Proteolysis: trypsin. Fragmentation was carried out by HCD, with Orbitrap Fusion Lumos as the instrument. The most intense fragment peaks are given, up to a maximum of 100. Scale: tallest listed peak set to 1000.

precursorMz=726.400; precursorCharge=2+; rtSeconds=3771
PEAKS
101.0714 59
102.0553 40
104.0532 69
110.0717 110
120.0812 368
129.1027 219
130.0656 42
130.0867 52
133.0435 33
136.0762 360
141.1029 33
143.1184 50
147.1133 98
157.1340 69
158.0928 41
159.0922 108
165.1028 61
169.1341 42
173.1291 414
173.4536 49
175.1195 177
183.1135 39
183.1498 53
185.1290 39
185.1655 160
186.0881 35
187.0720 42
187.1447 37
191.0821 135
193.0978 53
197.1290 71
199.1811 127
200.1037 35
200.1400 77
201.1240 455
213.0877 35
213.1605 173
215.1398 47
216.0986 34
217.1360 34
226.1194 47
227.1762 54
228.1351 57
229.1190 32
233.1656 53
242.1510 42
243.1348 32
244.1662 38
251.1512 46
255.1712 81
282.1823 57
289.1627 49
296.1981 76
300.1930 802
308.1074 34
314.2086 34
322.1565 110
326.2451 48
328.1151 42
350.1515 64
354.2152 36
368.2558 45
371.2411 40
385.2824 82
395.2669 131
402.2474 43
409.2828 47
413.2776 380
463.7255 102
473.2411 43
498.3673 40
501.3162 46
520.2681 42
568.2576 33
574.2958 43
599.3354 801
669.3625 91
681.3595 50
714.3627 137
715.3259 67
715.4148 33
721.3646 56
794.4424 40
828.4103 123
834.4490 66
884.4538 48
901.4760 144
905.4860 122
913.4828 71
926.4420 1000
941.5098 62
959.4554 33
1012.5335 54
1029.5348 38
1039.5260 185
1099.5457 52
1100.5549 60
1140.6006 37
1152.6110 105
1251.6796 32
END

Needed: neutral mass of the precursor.
It is 1450.785 Da, since (m/z − 1.00728) × 2 gives that value.

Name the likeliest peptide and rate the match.
SIVLLPDDPMPVR, 99%

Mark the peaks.
104.05 M immonium | 158.09 y1-NH3 | 169.13 internal PV-CO | 173.13 a2 | 175.12 y1 | 183.11 b2-H2O | 185.17 internal IV-CO | 197.13 internal PV | 199.18 internal LL-CO | 201.12 b2 | 213.09 internal PD | 213.16 internal IV | 227.18 internal LL | 282.18 b3-H2O | 300.19 b3 | 326.25 internal IVL | 328.12 internal PDD | 354.22 y3-NH3 | 371.24 y3 | 385.28 a4 | 395.27 b4-H2O | 413.28 b4 | 463.73 y8++ | 520.27 y9++ | 599.34 y5 | 714.36 y6 | 926.44 y8 | 1039.53 y9 | 1152.61 y10 | 1251.68 y11
Probable co-eluting peptide: GYTNIALFGLDNR, 2+, precursor 727.38. Ions: 289.16 y2 | 574.30 y5 | 721.36 y6 | 834.45 y7 | 905.49 y8